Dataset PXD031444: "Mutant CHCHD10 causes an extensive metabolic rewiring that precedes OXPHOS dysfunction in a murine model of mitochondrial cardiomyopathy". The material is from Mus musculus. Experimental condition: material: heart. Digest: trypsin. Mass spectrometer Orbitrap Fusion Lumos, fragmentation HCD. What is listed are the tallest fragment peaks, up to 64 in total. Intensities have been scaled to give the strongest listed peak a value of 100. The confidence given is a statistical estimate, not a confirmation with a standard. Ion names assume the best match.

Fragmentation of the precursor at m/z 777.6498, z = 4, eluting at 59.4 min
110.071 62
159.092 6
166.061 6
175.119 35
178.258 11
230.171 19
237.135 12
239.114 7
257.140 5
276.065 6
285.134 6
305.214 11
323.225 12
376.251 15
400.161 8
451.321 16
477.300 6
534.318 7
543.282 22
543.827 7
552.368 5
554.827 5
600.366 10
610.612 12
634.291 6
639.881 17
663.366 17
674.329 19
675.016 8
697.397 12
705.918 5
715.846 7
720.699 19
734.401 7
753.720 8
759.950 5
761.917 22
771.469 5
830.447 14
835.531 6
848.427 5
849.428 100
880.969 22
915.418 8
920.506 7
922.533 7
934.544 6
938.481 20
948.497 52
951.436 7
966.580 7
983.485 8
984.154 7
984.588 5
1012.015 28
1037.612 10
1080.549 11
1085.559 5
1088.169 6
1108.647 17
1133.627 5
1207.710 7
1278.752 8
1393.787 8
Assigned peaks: y1 +R = 175.119 | y4 +LK[TMTpro]D = 835.531 | y5 +M = 966.580 | y6 +A = 1037.612 | y7 +A = 1108.647 | y7++ = 554.827 | y8 +V = 1207.710 | y9 +A = 1278.752 | y9++ = 639.881 | y10 +D = 1393.787 | y10++ = 697.397 | y11++ +E = 761.917 | y12++ +H = 830.447 | y13++ +T = 880.969 | y14++ +D = 938.481 | y15++ +F = 1012.015 | y15+++ = 675.016 | y16++ +H = 1080.549 | y16+++ = 720.699 | y17+++ +V = 753.720 | b1 +[TMTpro]-A = 376.251 | b2 +T = 477.300 | b3 +G = 534.318 | b4 +E = 663.366 | b5 +A = 734.401 | b6 +D = 849.428 | b7 +V = 948.497 | b8 +H = 1085.559 | b8++ = 543.282 | b10++ +FD = 674.329 | b14++ = 915.418 | b14+++ = 610.612 | b15+++ +A = 634.291 | b11-H2O++ = 715.846 | a7 = 920.506 | internal-VH = 237.135 | internal-TH = 239.114 | internal-HF-CO = 257.140 | internal-HF = 285.134 | internal-HFD = 400.161 | Imm-H = 110.071 | whole tag = 305.214
Top hit: [TMTpro]-ATGEADVHFDTHEDAVAAMLK[TMTpro]DR (0.99)
Elemental formula: C121[13C]14H213N33[15N]4O44S
Intensity explained: 80%
Bond coverage: 20 of 22
Taxon: Mus musculus
Observed mass: 3106.570 Da